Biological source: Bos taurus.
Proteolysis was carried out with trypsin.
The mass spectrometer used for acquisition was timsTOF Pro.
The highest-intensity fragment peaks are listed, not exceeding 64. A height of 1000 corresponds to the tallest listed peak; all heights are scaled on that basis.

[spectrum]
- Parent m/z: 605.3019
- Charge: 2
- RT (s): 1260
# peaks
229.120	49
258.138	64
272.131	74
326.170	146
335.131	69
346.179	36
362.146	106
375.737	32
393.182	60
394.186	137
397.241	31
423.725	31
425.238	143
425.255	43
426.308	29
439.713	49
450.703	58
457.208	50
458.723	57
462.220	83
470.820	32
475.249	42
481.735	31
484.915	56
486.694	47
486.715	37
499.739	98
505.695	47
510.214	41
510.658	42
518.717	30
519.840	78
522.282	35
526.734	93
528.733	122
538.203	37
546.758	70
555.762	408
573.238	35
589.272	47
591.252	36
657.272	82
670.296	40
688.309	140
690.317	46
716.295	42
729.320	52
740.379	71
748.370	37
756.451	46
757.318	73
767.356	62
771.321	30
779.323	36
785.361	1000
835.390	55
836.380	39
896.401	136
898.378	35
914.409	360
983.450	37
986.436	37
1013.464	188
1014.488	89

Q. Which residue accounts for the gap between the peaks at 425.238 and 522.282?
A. The distance between the peaks is 97.044, which fits the residue mass of proline (P), 97.053.

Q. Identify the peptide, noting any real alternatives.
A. {"VPVEPPEGEEK": "very high, 99%"}

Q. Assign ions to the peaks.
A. 462.22 y4, 591.25 y5 +E, 688.31 y6 +P, 785.36 y7 +P, 393.18 y7²⁺, 914.41 y8 +E, 1013.46 y9 +V, 555.76 y10²⁺ +P, 425.24 b4, 522.28 b5 +P, 748.37 b7 +PE, 258.14 y2-H2O, 573.24 y5-H2O, 670.30 y6-H2O, 767.36 y7-H2O, 896.40 y8-H2O, 546.76 y10-H2O²⁺, 397.24 a4, 326.17 int(PVE), 510.21 int(PPEGE)